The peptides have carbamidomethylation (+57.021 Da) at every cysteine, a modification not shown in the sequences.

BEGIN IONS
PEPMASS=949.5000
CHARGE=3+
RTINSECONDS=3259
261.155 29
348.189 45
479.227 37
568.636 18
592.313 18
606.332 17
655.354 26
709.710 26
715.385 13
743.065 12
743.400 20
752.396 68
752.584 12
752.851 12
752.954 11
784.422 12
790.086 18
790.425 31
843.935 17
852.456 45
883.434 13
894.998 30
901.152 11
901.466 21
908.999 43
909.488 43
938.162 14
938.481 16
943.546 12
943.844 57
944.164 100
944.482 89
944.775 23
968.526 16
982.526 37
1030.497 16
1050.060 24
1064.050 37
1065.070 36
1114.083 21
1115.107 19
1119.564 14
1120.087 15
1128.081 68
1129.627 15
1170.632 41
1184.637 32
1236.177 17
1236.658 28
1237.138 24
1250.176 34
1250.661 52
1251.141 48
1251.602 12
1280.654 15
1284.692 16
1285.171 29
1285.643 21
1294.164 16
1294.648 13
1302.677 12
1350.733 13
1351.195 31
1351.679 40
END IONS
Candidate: SRVTFQLKAERSYHIFYQIMSNK [good]
Modified residues: none | Monoisotopic mass: 2845.4698 Da | Mass error: +3.0 ppm | Neutral mass: 2845.478 Da | Order taken from the database: S1-E10, R11-Y13, N22-K23
Annotation: 261.16 y2 | 348.19 y3 | 479.23 y4 | 592.31 y5 | 843.94 y13^2 | 852.46 b14^2 | 883.43 y7 | 909.00 b15^2 | 943.55 b8-NH3 | 982.53 b16^2 | 1030.50 y8 | 1064.05 b17^2 | 1119.56 b18-NH3^2 | 1120.09 y18-NH3^2 | 1128.08 b18^2 | 1184.64 b19^2 | 1250.18 b20^2 | 1280.65 y10 | 1285.17 b21-NH3^2

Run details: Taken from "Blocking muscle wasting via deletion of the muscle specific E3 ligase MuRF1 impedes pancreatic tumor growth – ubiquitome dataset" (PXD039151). Organism(s): Mus musculus. The sample: material: tibialis anterior muscle (pooled); extract: diGly (K-ε-GG) ubiquitin remnant peptide enrichment. Digest: trypsin. Acquired on Orbitrap Fusion Lumos with HCD.